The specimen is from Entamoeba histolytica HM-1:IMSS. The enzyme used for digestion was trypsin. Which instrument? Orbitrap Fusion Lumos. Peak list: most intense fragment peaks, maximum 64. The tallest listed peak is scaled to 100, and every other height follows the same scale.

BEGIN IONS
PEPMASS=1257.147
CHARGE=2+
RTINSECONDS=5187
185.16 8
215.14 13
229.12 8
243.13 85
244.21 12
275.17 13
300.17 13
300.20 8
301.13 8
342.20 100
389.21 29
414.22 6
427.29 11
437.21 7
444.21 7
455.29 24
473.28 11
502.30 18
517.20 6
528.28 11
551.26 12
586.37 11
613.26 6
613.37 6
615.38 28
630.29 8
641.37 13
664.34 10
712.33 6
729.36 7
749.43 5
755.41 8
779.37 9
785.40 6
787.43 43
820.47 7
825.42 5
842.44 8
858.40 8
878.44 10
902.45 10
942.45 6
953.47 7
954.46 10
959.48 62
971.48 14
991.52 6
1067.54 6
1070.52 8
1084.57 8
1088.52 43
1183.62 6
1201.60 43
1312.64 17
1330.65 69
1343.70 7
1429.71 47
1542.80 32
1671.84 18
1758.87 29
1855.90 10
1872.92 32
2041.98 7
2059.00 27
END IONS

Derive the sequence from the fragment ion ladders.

Precursor at m/z 1257.147 and 2+, hence neutral mass 2512.279 Da.

y fragments, read from the C-terminus, starting with one water and one proton (19.018):
y(n) 275.17: +256.15 = maybe K + Q; order not shown
y(n) 389.21: +114.04 = N
y(n) 502.30: +113.09 = L/I
y(n) 615.38: +113.08 = L/I
y(n) 787.43: +172.05 = maybe D + G; order not shown
y(n) 902.45: +115.02 = D
y(n) 959.48: +57.03 = G
y(n) 1088.52: +129.04 = E
y(n) 1201.60: +113.08 = L/I
y(n) 1330.65: +129.05 = E
y(n) 1429.71: +99.06 = V
y(n) 1542.80: +113.09 = L/I
y(n) 1671.84: +129.04 = E
y(n) 1758.87: +87.03 = S
y(n) 1872.92: +114.05 = N
y(n) 2059.00: +186.08 = W
Subtracting the last y ion from MH+: 454.29 = a gap that this step does not resolve

b ladder (N-terminus first), start = proton (1.007):
b2 243.13: +242.12 = maybe E + L/I, or K + N; order not shown
b3 342.20: +99.07 = V
b4 455.29: +113.09 = L/I
b5 641.37: +186.08 = W
b6 755.41: +114.04 = N
b7 842.44: +87.03 = S
b8 971.48: +129.04 = E
b9 1084.57: +113.09 = L/I

Putting the steps together: [242.12 Da]VLWNSELVELEGD[172.05 Da]LLN[256.15 Da]. This is not a full sequence. Each L may be isoleucine.

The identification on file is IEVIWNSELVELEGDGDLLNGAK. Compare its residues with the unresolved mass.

IE accounts for the 242.12 gap (calc. 242.127).
GD accounts for the 172.05 gap (calc. 172.048).
GAK accounts for the 256.15 gap (calc. 256.154).
The peptide's calculated mass is 2512.270 Da.

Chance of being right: 0.99
What each peak is: a2 at 215.14, int. EV at 229.12, b2 at 243.13, y3 at 275.17, int. IW at 300.17, int. WN at 301.13, b3 at 342.20, y4 at 389.21, int. IWN at 414.22, a4 at 427.29, int. NSEL at 444.21, b4 at 455.29, y5 at 502.30, int. WNSE at 517.20, int. EVIW at 528.28, a5 at 613.37, y6 at 615.38, b5 at 641.37, b6 at 755.41, y8 at 787.43, b7-NH3 at 825.42, b7 at 842.44, y9 at 902.45, y10-NH3 at 942.45, b8-H2O at 953.47, b8-NH3 at 954.46, y10 at 959.48, b8 at 971.48, b9-NH3 at 1067.54, y11-H2O at 1070.52, b9 at 1084.57, y11 at 1088.52, y12 at 1201.60, y13-H2O at 1312.64, y13 at 1330.65, y14 at 1429.71, y15 at 1542.80, y16 at 1671.84, y17 at 1758.87, y18-NH3 at 1855.90, y18 at 1872.92, y19-NH3 at 2041.98, y19 at 2059.00